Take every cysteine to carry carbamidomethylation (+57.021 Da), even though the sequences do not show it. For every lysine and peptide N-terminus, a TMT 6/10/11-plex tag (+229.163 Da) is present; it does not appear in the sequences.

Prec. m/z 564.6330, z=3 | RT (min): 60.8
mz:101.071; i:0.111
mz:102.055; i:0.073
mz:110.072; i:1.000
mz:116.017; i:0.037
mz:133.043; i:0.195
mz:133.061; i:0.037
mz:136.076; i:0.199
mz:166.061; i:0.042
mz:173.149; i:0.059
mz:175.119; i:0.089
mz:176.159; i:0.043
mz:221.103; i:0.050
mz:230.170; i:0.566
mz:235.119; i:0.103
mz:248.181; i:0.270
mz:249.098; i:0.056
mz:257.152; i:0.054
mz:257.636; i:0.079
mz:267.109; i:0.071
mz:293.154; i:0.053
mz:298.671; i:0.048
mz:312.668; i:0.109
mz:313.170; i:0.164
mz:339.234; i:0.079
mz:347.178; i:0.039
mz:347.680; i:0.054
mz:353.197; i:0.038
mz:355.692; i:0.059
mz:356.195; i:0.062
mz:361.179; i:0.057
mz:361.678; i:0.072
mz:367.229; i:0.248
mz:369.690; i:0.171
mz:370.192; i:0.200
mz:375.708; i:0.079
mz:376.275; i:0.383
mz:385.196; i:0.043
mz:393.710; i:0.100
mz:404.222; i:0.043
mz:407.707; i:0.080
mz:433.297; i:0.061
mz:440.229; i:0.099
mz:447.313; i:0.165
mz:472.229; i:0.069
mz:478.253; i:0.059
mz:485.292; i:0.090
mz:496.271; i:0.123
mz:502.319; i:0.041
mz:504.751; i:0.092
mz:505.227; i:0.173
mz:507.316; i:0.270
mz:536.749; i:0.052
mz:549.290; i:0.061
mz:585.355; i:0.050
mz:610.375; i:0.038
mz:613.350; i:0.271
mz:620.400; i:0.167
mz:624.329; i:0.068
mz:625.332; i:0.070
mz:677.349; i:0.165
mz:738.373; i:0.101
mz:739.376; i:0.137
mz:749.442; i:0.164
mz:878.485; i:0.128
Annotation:
101.071	immonium Q
102.055	immonium E
110.072	immonium H
230.170	intact tag
376.275	y1
407.707	b5^2+
472.229	b6^2+
478.253	b2
485.292	b3-CH4SO
507.316	y2
536.749	b7^2+
549.290	b3
613.350	b4-CH4SO
620.400	y3
677.349	b4
749.442	y4
878.485	y5
Hits:
- TM(+15.99)AQHEELMK (99%)
Intensity explained: 46%; Cleavages seen: 8 of 9; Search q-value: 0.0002; Source protein: Nucleoprotein TPR (Tpr, F6ZDS4); Location: 1329-1338

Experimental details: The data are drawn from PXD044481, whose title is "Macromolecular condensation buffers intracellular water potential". The sample derives from Mus musculus. Sample details: material: primary lung fibroblasts; tmt channels: control, hypoosmotic, hyperosmotic, low temperature, high temperature (duplicates) mixed in one run. Enzyme: trypsin. Instrument: Q Exactive, HCD.